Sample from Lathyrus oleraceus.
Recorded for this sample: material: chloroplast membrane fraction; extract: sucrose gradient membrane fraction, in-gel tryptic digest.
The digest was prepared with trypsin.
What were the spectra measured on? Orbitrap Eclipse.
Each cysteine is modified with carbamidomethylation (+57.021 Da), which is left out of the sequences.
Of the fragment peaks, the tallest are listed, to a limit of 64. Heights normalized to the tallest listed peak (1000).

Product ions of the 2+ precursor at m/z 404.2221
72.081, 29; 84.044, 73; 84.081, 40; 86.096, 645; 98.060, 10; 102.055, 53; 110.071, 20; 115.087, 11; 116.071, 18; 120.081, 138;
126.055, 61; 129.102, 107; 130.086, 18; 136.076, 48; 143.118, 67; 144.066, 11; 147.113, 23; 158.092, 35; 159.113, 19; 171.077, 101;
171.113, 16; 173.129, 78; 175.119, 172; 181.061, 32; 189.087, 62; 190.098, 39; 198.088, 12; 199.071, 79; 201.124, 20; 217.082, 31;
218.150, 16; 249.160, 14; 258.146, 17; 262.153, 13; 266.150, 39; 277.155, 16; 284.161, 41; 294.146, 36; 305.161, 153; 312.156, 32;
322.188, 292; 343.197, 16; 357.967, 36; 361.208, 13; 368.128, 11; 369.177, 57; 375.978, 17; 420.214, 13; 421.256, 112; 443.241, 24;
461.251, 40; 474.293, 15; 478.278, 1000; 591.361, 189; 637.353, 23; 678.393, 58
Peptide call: ESIGVFR (99%)
PTMs: none
Molecular formula: C36H58N10O11
Explained intensity: 79%
Taxon: Pisum sativum
Interpreted peaks: imm. V (72.081), imm. E-H2O (84.044), imm. L/I (86.096), a1 (102.055), imm. F (120.081), IG-CO internal (143.118), y1-NH3 (158.092), IG internal (171.113), SI-CO internal (173.129), y1 (175.119), a2 (189.087), b2-H2O (199.071), SI internal (201.124), b2 (217.082), SIG internal (258.146), y2-NH3 (305.161), b3-H2O (312.156), y2 (322.188), b4-H2O (369.177), y3 (421.256), y4-NH3 (461.251), y4 (478.278), y5 (591.361), y6 (678.393)